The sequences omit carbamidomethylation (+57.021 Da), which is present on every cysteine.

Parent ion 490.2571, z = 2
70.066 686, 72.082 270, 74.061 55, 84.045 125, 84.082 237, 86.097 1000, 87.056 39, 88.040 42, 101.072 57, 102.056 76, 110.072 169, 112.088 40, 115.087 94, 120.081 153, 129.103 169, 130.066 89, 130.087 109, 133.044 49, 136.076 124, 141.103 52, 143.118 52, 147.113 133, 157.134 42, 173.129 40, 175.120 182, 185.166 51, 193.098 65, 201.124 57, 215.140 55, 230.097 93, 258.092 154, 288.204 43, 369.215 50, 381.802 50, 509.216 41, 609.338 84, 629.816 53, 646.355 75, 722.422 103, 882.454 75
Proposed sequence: PCITYGLR [almost certain, 99%]
Modified residues: only the fixed ones
Chemical formula: C43H70N12O12S
Theoretical neutral mass: 978.4957 Da
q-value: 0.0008
Labelled peaks:
70.066 686 <imm. P>, 72.082 270 <unknown>, 74.061 55 <imm. T>, 84.045 125 <unknown>, 84.082 237 <unknown>, 86.097 1000 <imm. L/I>, 87.056 39 <unknown>, 88.040 42 <unknown>, 101.072 57 <unknown>, 102.056 76 <unknown>, 110.072 169 <unknown>, 112.088 40 <imm. R-NH3>, 115.087 94 <unknown>, 120.081 153 <unknown>, 129.103 169 <unknown>, 130.066 89 <unknown>, 130.087 109 <unknown>, 133.044 49 <imm. C(cam)>, 136.076 124 <imm. Y>, 141.103 52 <unknown>, 143.118 52 <unknown>, 147.113 133 <unknown>, 157.134 42 <unknown>, 173.129 40 <unknown>, 175.120 182 <y1>, 185.166 51 <unknown>, 193.098 65 <unknown>, 201.124 57 <unknown>, 215.140 55 <int IT>, 230.097 93 <a2>, 258.092 154 <b2>, 288.204 43 <y2>, 369.215 50 <unknown>, 381.802 50 <unknown>, 509.216 41 <unknown>, 609.338 84 <y5>, 629.816 53 <unknown>, 646.355 75 <unknown>, 722.422 103 <y6>, 882.454 75 <y7>

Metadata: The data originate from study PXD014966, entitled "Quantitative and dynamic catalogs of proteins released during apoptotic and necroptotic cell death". Source species: Homo sapiens. Recorded for this sample: time: 3 h; method: label-free. Proteolytic enzyme: trypsin. Fragmentation method: HCD.